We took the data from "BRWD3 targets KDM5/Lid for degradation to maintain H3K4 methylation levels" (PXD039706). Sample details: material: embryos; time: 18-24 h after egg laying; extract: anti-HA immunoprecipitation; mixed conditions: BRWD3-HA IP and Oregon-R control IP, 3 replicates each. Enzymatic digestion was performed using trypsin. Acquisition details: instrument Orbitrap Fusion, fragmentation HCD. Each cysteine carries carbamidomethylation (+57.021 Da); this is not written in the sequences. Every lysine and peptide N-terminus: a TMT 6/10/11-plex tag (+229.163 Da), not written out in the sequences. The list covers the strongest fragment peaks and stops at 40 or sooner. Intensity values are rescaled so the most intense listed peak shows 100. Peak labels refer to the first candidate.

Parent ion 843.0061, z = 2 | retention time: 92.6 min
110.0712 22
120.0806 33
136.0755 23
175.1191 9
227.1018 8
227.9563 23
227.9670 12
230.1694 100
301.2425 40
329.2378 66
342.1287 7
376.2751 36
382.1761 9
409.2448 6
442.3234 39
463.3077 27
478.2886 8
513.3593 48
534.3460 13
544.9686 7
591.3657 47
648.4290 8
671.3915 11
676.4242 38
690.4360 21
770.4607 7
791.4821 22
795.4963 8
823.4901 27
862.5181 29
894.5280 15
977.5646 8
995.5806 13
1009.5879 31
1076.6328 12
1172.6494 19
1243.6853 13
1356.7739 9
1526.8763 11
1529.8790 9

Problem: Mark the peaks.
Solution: imm F 120.0806, imm Y 136.0755, tag ion 230.1694, a1 301.2425, b1 329.2378, y1 376.2751, AYF internal 382.1761, b2 442.3234, y2 463.3077, b3 513.3593, y3 534.3460, y4 591.3657, a4 648.4290, b4 676.4242, y5 690.4360, y6 791.4821, a5 795.4963, b5 823.4901, y7 862.5181, b6 894.5280, b7-H2O 977.5646, b7 995.5806, y8 1009.5879, b8-H2O 1076.6328, y9 1172.6494, y10 1243.6853, y11 1356.7739

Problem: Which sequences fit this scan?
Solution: VIAYFATVGASK
ID confidence: 0.99

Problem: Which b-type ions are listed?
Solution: b1, b2, b3, b4, b5, b6 and b7.

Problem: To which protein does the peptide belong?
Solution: Myosin heavy chain, muscle (Mhc, P05661), residues 192 to 203; it is shared, with other genes numbering 2.